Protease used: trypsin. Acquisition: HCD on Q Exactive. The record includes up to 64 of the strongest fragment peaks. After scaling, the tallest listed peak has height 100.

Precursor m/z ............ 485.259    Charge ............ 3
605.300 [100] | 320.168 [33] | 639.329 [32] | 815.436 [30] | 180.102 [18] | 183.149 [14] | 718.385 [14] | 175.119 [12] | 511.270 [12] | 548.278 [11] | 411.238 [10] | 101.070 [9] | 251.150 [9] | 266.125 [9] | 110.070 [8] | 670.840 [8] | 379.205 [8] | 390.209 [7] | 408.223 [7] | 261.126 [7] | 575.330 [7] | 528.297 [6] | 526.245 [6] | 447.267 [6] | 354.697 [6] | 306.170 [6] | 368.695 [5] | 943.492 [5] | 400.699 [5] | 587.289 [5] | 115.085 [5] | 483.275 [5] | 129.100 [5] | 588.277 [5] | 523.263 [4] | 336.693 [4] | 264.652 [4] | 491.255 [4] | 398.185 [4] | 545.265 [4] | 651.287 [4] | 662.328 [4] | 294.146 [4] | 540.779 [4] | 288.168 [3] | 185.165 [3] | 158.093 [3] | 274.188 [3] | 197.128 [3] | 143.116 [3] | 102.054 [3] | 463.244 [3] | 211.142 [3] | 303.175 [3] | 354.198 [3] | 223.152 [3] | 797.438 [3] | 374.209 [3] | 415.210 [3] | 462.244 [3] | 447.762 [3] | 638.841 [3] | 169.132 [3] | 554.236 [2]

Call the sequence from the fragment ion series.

Precursor neutral mass is 1452.755 Da (m/z 485.259, charge state 3+).

The y ladder begins at 19.018 (water plus a proton) and is read from the C-terminus:
y1 175.119: +156.101 = R
y2 303.175: +128.056 = Q
y3 390.209: +87.034 = S
y4 491.255: +101.046 = T
y5 548.278: +57.023 = G
y6 605.300: +57.022 = G
y7 718.385: +113.085 = L/I
y8 815.436: +97.051 = P
y9 943.492: +128.056 = Q
Between the last y ion and the whole peptide (MH+): 510.27 = residues left unassigned

With a proton (1.007) as the starting point, the b ladder from the N-terminus reads:
b2 261.126: +260.119 = a gap (could be L/I + M(+15.99), or P + Y, in either order)
b3 374.209: +113.083 = L/I
b4 511.270: +137.061 = H
b5 639.329: +128.059 = Q

These steps get as far as <260.119>LHQPLGGTSQR, leaving the gaps open. Read L as L or I.

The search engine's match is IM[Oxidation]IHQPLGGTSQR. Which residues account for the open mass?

260.119: IM[Oxidation], 260.119 by calculation
Total: 1452.751 Da calculated, 1452.755 Da from the precursor.

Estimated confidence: near certain, 99%
Fragment annotation: 101.070 -> imm. Q, 110.070 -> imm. H, 158.093 -> y1-17, 175.119 -> y1, 197.128 -> b2-64, 251.150 -> IH internal, 261.126 -> b2, 266.125 -> HQ internal, 294.146 -> y6-18^2+, 303.175 -> y2, 320.168 -> b5^2+, 368.695 -> b6^2+, 374.209 -> b3, 379.205 -> IHQ internal, 390.209 -> y3, 398.185 -> M[Oxidation]IH internal, 408.223 -> y8^2+, 463.244 -> y9-18^2+, 483.275 -> a4, 491.255 -> y4, 511.270 -> b4, 526.245 -> M[Oxidation]IHQ internal, 540.779 -> y10^2+, 548.278 -> y5, 575.330 -> b5-64, 587.289 -> y6-18, 588.277 -> y6-17, 605.300 -> y6, 638.841 -> y12-64^2+, 639.329 -> b5, 662.328 -> y12-17^2+, 670.840 -> y12^2+, 718.385 -> y7, 815.436 -> y8, 943.492 -> y9